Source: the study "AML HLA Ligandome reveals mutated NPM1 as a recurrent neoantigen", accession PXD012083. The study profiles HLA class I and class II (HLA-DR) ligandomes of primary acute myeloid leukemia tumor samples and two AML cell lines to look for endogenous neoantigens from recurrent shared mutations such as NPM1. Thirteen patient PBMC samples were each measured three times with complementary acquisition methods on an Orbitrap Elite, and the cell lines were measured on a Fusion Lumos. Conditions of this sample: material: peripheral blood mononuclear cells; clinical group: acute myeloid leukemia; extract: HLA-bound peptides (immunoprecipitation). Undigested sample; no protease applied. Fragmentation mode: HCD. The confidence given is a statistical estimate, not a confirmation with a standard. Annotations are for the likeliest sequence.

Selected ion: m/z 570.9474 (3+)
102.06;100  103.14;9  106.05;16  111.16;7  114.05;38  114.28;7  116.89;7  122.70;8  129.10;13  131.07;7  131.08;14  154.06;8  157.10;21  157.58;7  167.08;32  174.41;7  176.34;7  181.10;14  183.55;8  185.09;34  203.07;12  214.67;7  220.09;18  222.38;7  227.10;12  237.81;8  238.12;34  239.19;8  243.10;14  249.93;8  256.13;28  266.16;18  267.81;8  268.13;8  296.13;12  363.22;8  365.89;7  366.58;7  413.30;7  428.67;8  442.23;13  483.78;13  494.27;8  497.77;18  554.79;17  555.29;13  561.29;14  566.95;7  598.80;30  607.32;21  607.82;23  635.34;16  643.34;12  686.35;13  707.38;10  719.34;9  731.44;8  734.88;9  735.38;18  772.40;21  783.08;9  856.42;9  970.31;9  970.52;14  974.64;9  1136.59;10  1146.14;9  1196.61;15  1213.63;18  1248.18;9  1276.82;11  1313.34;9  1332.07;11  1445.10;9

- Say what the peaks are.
  y1: 106.05
y2: 220.09
y6: 635.34
y7: 772.40
y9 2+: 494.27
y11: 1213.63
y11 2+: 607.32
y13 2+: 686.35
y14 2+: 734.88
b1: 114.05
b2: 243.10
y2-NH3: 203.07
y8-NH3 2+: 442.23
y11-NH3: 1196.61
y11-NH3 2+: 598.80
internal PSA-H2O: 238.12
internal PSA: 256.13
imm(E): 102.06
y11 2+ isotope: 607.82

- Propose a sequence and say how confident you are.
  #1 [Acetyl]-AEPSAPESKHKSSLNS (0.99)